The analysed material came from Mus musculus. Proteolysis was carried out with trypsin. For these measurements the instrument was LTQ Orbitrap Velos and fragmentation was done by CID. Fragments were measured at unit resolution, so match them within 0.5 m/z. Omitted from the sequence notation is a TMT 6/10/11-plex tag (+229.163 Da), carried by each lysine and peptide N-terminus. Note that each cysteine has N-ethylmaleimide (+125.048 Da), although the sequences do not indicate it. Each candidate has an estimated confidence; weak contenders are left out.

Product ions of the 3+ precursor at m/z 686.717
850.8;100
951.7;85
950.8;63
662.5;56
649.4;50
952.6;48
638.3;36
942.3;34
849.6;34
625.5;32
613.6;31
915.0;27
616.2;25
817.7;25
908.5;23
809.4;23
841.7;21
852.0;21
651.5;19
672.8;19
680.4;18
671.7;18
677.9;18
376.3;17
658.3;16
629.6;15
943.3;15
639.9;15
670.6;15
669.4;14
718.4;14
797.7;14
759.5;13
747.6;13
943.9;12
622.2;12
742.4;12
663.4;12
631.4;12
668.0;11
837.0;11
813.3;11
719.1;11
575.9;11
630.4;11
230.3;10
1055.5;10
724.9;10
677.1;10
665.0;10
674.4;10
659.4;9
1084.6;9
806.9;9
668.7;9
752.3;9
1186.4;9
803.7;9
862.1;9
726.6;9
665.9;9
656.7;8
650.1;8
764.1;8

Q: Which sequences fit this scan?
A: MGFDEVFMINLKR 99%

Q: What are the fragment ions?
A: [(575.9, "y7^2"), (625.5, "y8^2"), (680.4, "b4"), (747.6, "y10^2"), (759.5, "y4"), (764.1, "b11^2"), (809.4, "b5"), (849.6, "y12^2"), (908.5, "b6"), (942.3, "b12^2"), (1055.5, "b7"), (1186.4, "b8")]

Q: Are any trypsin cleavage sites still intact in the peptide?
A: 1 found, after K12.

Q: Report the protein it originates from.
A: Procollagen galactosyltransferase 1 (Colgalt1, Q8K297), residues 333 to 345.

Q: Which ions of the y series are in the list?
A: y4, y7, y8, y10 and y12.